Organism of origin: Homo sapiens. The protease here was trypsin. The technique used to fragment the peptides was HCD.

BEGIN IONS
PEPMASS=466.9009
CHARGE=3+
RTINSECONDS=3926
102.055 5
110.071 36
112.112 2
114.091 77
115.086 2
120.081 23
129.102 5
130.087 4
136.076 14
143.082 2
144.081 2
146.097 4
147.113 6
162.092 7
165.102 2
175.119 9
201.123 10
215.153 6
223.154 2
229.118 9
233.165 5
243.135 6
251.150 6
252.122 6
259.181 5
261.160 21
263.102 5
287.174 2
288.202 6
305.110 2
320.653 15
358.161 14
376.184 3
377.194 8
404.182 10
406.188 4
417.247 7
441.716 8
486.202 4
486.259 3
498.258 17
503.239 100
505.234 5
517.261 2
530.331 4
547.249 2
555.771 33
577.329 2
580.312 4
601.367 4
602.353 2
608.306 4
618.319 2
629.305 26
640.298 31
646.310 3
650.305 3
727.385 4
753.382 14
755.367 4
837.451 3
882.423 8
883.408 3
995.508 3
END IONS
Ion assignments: 175.119 = y1, 406.188 = y3, 503.239 = y4, 252.122 = y4++, 640.298 = y5, 320.653 = y5++, 753.382 = y6, 377.194 = y6++, 882.423 = y7, 441.716 = y7++, 995.508 = y8, 498.258 = y8++, 555.771 = y9++, 629.305 = y10++, 404.182 = b3, 517.261 = b4, 646.310 = b5, 114.091 = a1, 261.160 = a2, 376.184 = a3, 201.123 = DL-CO internal, 223.154 = LH-CO internal, 229.118 = DL internal, 243.135 = LE internal, 251.150 = LH internal, 263.102 = FD internal, 358.161 = DLE internal, 102.055 = imm(E), 110.071 = imm(H), 120.081 = imm(F)
Possible sequences: {"(+42.01)-VFDLELHPAC(+57.02)R": 0.99}
Modified residues: acetylation on the N-terminus and carbamidomethylation on C10 | Elemental formula: C62H95N17O18S | Monoisotopic mass: 1397.6762 Da | Error: +3.4 ppm | Share of listed intensity explained: 79% | Backbone bonds with an ion: 9 of 10 | Protein: Procollagen C-endopeptidase enhancer 1 (PCOLCE, Q15113) | Residues: 81-91 | Protein's organism: Homo sapiens | Neutral mass: 1397.681 Da | Order not fixed by the main ion series: A9-C10